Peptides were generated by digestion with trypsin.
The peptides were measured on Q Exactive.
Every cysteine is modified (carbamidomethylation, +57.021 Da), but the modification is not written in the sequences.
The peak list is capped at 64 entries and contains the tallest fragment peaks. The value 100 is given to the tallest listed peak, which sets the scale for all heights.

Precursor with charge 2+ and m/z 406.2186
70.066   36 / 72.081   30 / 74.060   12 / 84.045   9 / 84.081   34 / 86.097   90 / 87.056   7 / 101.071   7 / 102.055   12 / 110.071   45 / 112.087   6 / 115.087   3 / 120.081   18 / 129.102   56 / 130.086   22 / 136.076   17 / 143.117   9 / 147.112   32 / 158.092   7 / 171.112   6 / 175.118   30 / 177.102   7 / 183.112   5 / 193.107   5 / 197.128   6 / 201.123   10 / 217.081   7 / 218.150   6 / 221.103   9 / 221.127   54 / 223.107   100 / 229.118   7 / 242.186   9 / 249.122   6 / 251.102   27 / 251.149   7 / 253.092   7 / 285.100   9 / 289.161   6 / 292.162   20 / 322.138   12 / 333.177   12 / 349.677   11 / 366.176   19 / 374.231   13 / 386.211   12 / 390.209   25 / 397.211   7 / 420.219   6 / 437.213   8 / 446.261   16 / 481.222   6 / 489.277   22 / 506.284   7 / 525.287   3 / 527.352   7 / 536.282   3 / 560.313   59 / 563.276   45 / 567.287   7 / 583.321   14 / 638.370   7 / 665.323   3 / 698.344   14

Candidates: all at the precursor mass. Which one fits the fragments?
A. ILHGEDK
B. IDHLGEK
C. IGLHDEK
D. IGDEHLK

B fits best.

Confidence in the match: 0.99
What each peak is: 147.112 [y_1] | 333.177 [y_3] | 446.261 [y_4] | 583.321 [y_5] | 292.162 [y_5^2] | 698.344 [y_6] | 349.677 [y_6^2] | 229.118 [b_2] | 366.176 [b_3] | 536.282 [b_5] | 665.323 [b_6] | 129.102 [y_1-H2O] | 130.086 [y_1-NH3] | 201.123 [a_2] | 397.211 [precursor-H2O^2] | 437.213 [internal-HLGE] | 84.045 [E-H2O immonium] | 84.081 [K-NH3 immonium] | 86.097 [L/I immonium] | 102.055 [E immonium] | 110.071 [H immonium]